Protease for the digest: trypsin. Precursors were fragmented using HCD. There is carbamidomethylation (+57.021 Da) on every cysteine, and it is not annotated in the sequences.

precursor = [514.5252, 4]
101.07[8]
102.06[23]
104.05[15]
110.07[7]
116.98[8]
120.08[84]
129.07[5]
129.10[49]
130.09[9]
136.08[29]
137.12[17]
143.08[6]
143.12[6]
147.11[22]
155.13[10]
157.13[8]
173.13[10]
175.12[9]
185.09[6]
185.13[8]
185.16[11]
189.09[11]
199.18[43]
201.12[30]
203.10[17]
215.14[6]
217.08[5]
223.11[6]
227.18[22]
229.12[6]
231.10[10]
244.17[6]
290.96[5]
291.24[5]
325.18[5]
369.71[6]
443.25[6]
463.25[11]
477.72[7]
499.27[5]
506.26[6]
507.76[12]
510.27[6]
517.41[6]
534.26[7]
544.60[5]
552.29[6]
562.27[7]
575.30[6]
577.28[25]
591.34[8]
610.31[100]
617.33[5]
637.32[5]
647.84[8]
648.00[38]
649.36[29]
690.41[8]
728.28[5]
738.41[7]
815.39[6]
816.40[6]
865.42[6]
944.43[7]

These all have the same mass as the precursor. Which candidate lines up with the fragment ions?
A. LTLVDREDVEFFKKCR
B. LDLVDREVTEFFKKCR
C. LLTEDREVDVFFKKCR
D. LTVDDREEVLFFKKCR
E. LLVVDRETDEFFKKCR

E
Matched ions (b and y): 9 for A, 9 for B, 9 for C, 8 for D and 12 for E.

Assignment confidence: 0.99
Fragment assignments: 102.06 = E immonium, 120.08 = F immonium, 175.12 = y1, 189.09 = TD-CO internal, 199.18 = a2, 203.10 = ET-CO internal, 217.08 = TD internal, 227.18 = b2, 231.10 = ET internal, 369.71 = y5^2, 443.25 = y6^2, 463.25 = y3, 507.76 = y7^2, 510.27 = precursor-NH3^4, 577.28 = y13^3, 591.34 = y4, 610.31 = y14^3, 648.00 = y15^3, 738.41 = y5, 865.42 = y13^2